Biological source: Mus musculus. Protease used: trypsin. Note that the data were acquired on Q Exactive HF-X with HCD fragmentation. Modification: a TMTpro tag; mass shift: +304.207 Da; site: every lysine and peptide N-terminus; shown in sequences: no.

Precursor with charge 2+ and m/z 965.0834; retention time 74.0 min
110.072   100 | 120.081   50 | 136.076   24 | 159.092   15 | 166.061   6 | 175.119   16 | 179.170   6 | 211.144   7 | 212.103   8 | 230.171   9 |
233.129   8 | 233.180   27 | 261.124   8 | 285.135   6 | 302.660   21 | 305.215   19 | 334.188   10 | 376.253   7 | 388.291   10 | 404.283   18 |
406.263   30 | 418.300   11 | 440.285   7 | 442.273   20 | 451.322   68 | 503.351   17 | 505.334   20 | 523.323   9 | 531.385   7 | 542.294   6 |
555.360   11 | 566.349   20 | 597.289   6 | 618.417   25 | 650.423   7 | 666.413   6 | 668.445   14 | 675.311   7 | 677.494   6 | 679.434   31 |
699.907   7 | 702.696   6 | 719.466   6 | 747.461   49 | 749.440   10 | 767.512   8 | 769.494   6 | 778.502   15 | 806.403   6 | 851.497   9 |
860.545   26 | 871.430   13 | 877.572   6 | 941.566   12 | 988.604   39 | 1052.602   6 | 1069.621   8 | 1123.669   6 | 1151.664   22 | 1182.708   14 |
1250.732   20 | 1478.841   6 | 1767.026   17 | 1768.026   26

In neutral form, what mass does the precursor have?
The calculation (m/z − 1.00728) × 2 returns 1928.152 Da.

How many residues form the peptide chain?
It has 11 residues.

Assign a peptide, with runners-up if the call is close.
1. TVLELQYVLDK [secure]

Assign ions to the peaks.
136.076 imm Y, 305.215 intact tag, 406.263 b1, 451.322 y1, 505.334 b2, 566.349 y2, 618.417 b3, 679.434 y3, 719.466 a4, 747.461 b4, 778.502 y4, 860.545 b5, 941.566 y5, 988.604 b6, 1052.602 y6-NH3, 1069.621 y6, 1123.669 a7, 1151.664 b7, 1182.708 y7, 1250.732 b8, 1478.841 b10